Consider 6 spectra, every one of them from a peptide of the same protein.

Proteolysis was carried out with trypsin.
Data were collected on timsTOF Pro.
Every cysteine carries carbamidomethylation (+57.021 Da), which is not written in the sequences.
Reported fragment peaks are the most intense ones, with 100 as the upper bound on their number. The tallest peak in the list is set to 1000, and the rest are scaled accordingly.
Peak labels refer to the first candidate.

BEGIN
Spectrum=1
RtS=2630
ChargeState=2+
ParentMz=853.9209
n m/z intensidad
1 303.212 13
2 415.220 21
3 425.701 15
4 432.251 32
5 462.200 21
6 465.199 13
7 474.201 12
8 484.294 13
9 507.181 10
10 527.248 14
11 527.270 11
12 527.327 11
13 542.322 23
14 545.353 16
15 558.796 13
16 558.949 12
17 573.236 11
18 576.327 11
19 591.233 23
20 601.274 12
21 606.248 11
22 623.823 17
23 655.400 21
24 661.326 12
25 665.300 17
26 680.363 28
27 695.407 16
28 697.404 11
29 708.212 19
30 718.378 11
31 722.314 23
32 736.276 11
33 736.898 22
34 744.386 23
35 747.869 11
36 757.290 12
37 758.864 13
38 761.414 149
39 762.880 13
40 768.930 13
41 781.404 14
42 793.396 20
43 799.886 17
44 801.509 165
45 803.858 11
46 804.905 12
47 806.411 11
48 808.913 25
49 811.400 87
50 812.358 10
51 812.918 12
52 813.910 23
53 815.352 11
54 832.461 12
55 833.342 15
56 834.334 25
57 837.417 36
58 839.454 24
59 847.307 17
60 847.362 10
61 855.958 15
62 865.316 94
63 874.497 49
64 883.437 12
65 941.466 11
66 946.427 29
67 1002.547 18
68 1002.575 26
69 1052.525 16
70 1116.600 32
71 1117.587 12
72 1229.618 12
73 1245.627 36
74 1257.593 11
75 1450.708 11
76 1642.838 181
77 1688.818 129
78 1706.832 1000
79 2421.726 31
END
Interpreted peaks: y2 (303.212), y3 (432.251), y6 (761.414), y7 (874.497), y8 (1002.547), y9 (1116.600), y9++ (558.796), y10 (1245.627), y12++ (736.898), b4 (462.200), b5 (591.233), b7 (833.342), b8 (946.427), y4-H2O (527.327), y6-NH3 (744.386), b5-H2O (573.236), b11-H2O (1257.593), precursor (1706.832)
Peptide call: M[Oxidation]SNLENQISEIEKR (prob. 99%)

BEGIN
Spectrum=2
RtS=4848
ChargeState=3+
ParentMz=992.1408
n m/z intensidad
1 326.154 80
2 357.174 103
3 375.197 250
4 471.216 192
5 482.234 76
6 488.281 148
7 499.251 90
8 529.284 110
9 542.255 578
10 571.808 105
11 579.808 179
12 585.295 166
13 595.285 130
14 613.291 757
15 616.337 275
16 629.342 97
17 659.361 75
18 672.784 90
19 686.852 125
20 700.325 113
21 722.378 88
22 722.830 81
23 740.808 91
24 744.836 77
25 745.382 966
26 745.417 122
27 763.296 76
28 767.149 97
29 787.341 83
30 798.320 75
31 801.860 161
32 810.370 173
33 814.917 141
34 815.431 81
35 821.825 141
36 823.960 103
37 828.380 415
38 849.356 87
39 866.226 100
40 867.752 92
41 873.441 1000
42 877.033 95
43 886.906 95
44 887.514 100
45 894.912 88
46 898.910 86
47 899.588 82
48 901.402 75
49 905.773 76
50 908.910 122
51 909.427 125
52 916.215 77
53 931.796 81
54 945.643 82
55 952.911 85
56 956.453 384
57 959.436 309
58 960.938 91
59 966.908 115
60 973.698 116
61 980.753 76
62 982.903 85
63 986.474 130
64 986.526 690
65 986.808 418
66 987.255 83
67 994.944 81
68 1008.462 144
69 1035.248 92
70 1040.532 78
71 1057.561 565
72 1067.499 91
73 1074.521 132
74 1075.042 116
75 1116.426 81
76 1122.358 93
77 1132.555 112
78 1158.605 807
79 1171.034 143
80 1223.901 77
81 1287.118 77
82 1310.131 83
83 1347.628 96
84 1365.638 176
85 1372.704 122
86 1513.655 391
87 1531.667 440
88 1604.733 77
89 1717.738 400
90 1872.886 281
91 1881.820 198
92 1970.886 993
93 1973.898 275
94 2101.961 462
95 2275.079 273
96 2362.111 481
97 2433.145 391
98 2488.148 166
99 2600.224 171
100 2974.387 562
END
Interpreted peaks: y3 (375.197), y4 (488.281), y5 (616.337), y6 (745.382), y7 (873.441), y8 (986.526), y9 (1057.561), y9++ (529.284), y10 (1158.605), y10++ (579.808), y11++ (629.342), y12 (1372.704), y12++ (686.852), y13++ (722.378), y15++ (814.917), y20 (2275.079), y21 (2362.111), y22 (2433.145), b3 (357.174), b4 (471.216), b5 (542.255), b6 (613.291), b7 (700.325), b8 (828.380), b14 (1531.667), b16 (1717.738), b20 (2101.961), b24 (2600.224), y9-NH3 (1040.532), b6-H2O (595.285), b8-H2O (810.370), b14-H2O (1513.655), b19-H2O (1970.886), a6 (585.295), precursor-NH3+++ (986.474), precursor (2974.387), LQEQ internal (499.251), precursor-NH3+++ isotope (986.808)
Peptide call: DIQNAASQQFNENAADVTALQEQLEAR (prob. 99%)

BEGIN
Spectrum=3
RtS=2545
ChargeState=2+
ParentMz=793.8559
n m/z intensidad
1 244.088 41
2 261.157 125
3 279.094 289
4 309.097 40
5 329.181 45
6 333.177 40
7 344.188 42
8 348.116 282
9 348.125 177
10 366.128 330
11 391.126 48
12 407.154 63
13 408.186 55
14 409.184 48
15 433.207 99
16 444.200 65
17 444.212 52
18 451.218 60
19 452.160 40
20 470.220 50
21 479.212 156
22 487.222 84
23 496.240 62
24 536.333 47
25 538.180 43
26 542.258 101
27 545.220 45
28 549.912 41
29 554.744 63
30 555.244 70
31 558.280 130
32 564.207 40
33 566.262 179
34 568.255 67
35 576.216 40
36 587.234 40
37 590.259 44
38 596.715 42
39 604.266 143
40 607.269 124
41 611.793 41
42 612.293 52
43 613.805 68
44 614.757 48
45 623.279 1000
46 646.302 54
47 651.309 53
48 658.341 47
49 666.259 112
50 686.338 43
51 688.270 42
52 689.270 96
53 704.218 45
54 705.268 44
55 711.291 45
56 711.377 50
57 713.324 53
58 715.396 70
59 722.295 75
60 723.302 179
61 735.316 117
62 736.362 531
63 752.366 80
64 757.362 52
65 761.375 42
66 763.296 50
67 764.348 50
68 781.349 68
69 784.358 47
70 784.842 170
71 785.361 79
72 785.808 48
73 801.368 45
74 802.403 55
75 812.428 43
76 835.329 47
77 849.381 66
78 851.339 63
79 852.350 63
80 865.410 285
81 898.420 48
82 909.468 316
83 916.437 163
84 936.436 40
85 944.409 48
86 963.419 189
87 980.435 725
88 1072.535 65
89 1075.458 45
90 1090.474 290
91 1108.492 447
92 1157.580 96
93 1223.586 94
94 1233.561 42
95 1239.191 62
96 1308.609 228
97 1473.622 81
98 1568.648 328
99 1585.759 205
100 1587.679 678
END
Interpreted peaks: y2 (261.157), y3 (408.186), y5 (566.262), y6 (623.279), y7 (736.362), y8 (865.410), y8++ (433.207), y9 (980.435), y10++ (554.744), y12 (1308.609), b2 (279.094), b3 (366.128), b4 (479.212), b5 (607.269), b6 (722.295), b7 (851.339), b10 (1108.492), y9-CH4SO (916.437), y9-NH3 (963.419), y11-CH4SO (1157.580), y12-NH3++ (646.302), b3-H2O (348.116), b6-NH3 (705.268), b10-H2O (1090.474), a4 (451.218), precursor-H2O++ (784.842), SLQ internal (329.181), y10++ isotope (555.244), b7 isotope (852.350)
Peptide call: YDSLQDELGSAM[Oxidation]NK (prob. 99%)

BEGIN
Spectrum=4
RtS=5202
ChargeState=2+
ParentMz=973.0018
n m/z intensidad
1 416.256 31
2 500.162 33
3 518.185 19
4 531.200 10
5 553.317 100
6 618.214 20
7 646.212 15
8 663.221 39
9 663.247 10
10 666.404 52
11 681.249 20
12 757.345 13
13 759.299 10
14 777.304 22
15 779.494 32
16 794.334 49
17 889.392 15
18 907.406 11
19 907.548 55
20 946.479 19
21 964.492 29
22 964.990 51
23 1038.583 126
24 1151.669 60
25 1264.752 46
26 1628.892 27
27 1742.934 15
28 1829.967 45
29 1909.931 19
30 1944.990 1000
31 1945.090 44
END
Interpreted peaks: y3 (416.256), y4 (553.317), y5 (666.404), y6 (779.494), y7 (907.548), y8 (1038.583), y9 (1151.669), y10 (1264.752), y13 (1628.892), y14 (1742.934), y15 (1829.967), b5 (518.185), b6 (681.249), b7 (794.334), b8 (907.406), b6-H2O (663.247), b7-NH3 (777.304), b8-H2O (889.392), precursor-NH3++ (964.492), precursor (1944.990), precursor-NH3++ isotope (964.990)
Peptide call: DSNNSYLIMQILHLQR (prob. 99%)

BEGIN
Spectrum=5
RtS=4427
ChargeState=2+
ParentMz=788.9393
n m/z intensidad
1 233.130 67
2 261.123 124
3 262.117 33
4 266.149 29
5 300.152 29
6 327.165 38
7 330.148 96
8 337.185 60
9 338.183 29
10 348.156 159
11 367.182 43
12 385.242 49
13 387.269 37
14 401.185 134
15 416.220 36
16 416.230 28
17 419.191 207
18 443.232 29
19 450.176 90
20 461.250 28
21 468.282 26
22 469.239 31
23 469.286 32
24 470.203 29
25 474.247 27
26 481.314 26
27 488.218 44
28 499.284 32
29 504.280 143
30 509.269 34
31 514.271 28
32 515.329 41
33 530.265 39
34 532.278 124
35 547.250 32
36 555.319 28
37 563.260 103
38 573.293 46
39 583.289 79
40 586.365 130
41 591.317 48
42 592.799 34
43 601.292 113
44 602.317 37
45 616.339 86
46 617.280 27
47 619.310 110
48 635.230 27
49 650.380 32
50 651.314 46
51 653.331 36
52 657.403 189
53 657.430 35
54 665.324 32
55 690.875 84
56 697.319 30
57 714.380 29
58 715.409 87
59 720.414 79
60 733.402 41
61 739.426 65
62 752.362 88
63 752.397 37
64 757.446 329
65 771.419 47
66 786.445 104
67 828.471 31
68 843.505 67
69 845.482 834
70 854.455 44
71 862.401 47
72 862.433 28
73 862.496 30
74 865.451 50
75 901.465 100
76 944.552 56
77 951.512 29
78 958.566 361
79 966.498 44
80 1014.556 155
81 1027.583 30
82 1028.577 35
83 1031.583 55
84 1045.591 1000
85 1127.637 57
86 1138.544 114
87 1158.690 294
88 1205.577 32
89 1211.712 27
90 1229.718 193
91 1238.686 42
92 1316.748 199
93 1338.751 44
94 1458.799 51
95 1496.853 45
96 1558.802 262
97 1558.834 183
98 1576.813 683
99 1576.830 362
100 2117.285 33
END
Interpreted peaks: y3 (387.269), y4 (515.329), y5 (586.365), y6 (657.403), y8 (845.482), y9 (958.566), y10 (1045.591), y11 (1158.690), y12 (1229.718), y13 (1316.748), y14++ (715.409), b2 (261.123), b3 (348.156), b4 (419.191), b5 (532.278), b6 (619.310), y10-H2O (1027.583), y10-NH3 (1028.577), y12-H2O (1211.712), b3-H2O (330.148), b4-H2O (401.185), b5-CH4SO (468.282), b5-H2O (514.271), b6-H2O (601.292), b7-H2O (714.380), b14-CH4SO (1338.751), a2 (233.130), a5 (504.280), a6 (591.317), LSAL internal (385.242)
Peptide call: M[Oxidation]LSALSLSTAAQIVR (prob. 99%)

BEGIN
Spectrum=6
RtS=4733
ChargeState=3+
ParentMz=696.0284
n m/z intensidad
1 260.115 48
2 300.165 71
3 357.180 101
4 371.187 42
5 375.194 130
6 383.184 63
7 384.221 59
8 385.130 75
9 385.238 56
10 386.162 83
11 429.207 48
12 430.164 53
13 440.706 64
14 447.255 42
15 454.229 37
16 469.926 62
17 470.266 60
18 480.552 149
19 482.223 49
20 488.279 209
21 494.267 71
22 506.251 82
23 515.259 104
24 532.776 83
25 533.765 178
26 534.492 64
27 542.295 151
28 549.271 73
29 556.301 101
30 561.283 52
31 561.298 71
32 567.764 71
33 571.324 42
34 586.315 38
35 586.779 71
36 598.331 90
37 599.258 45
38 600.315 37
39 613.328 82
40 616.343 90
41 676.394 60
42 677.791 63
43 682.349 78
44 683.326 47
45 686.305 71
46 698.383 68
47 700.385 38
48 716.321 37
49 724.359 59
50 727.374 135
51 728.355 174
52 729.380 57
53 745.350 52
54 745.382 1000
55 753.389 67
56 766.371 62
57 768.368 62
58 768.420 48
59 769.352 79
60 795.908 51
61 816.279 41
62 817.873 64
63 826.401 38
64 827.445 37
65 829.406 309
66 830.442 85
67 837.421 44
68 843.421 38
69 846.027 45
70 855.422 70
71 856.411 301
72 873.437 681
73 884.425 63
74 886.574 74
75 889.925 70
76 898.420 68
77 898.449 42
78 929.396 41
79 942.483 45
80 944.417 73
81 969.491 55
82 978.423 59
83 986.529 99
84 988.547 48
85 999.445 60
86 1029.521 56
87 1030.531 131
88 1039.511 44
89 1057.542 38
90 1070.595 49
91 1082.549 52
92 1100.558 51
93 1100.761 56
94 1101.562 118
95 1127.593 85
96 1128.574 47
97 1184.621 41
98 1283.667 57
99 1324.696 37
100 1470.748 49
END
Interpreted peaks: y3 (375.194), y4 (488.279), y5 (616.343), y6 (745.382), y7 (873.437), y8 (986.529), b3 (300.165), b4 (429.207), b5 (542.295), b6 (613.328), b8 (829.406), b9 (942.483), b10 (1029.521), b10++ (515.259), b11 (1100.558), b14 (1470.748), y4-H2O (470.266), y5-H2O (598.331), y6-H2O (727.374), y6-NH3 (728.355), y7-H2O (855.422), y7-NH3 (856.411), y8-NH3 (969.491), b7-H2O (682.349), b7-NH3 (683.326), b10-H2O++ (506.251), b11-H2O (1082.549), b13-NH3 (1324.696)
Peptide call: GKNEIASEISALQEQLEAR (prob. 99%)

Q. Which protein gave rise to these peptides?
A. Leucine-rich repeat-containing protein DDB_G0290503 isoform X1 (LOC106569441, A0ABM3CUI0, Salmo salar).